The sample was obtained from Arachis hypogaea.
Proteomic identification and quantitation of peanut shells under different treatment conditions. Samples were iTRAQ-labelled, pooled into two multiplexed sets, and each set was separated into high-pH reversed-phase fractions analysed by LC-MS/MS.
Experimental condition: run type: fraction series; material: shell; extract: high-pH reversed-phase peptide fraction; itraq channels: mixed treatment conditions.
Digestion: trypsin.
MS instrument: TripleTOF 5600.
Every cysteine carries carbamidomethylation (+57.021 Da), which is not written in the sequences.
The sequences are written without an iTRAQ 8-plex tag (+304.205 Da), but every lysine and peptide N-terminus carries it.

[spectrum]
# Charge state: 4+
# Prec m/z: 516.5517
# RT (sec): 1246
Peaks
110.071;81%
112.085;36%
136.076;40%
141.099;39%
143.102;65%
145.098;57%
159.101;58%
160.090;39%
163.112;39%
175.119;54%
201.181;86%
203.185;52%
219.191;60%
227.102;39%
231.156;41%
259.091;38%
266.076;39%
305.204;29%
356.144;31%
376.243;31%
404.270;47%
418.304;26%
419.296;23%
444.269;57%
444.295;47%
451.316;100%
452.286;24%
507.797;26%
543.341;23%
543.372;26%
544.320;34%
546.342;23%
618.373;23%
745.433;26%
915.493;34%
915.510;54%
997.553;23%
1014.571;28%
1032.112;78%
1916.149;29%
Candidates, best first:
1) RVPEEVLESIRK, 90%
Modified residues: only the fixed ones
Calculated monoisotopic mass: 2062.2360 Da
Mass error: -28.2 ppm
Intensity explained: 27%
Bond coverage: 5 of 11
Precursor neutral mass: 2062.178 Da
Fragment ions: 112.085 -> R-17 immonium; 231.156 -> b1^2; 404.270 -> y4^2; 451.316 -> y1; 507.797 -> b6^2; 543.341 -> b2-17; 915.510 -> b5; 997.553 -> b6-17; 1014.571 -> b6; 1032.112 -> p^2